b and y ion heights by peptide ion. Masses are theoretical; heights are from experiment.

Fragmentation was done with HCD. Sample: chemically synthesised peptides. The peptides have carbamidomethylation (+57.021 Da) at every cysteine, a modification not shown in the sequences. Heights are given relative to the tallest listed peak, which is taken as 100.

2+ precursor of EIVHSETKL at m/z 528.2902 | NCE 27
243.134 ; intensité 69 b2,
260.197 ; intensité 30 y2,
342.202 ; intensité 9 b3,
357.693 ; intensité 48 y6^2,
361.245 ; intensité 38 y3,
407.227 ; intensité 84 y7^2,
462.743 ; intensité 49 b8^2,
463.769 ; intensité 17 y8^2,
479.261 ; intensité 27 b4,
490.287 ; intensité 8 y4,
566.293 ; intensité 11 b5,
577.319 ; intensité 66 y5,
695.336 ; intensité 36 b6,
714.378 ; intensité 100 y6,
796.384 ; intensité 66 b7,
813.446 ; intensité 93 y7,
924.479 ; intensité 22 b8

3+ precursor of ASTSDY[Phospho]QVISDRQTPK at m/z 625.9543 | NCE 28
159.076 ; intensité 11 b2,
244.166 ; intensité 14 y2,
315.190 ; intensité 4 y5^2,
345.213 ; intensité 1 y3,
416.220 ; intensité 10 y7^2,
472.762 ; intensité 7 y8^2,
473.272 ; intensité 1 y4,
522.296 ; intensité 6 y9^2,
586.325 ; intensité 5 y10^2,
629.373 ; intensité 4 y5,
707.840 ; intensité 26 y11^2,
744.400 ; intensité 2 y6,
765.353 ; intensité 43 y12^2,
808.869 ; intensité 100 y13^2,
831.432 ; intensité 14 y7,
859.393 ; intensité 43 y14^2,
902.909 ; intensité 11 y15^2,
944.516 ; intensité 8 y8,
1043.584 ; intensité 4 y9

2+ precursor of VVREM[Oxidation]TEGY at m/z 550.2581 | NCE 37
182.081 ; intensité 100 y1,
199.144 ; intensité 7 b2,
239.103 ; intensité 62 y2,
316.165 ; intensité 4 b5^2,
355.245 ; intensité 12 b3,
366.689 ; intensité 2 b6^2,
484.288 ; intensité 10 b4,
631.323 ; intensité 15 b5,
732.371 ; intensité 12 b6,
861.413 ; intensité 21 b7,
901.372 ; intensité 6 y7,
918.435 ; intensité 15 b8,
1000.440 ; intensité 2 y8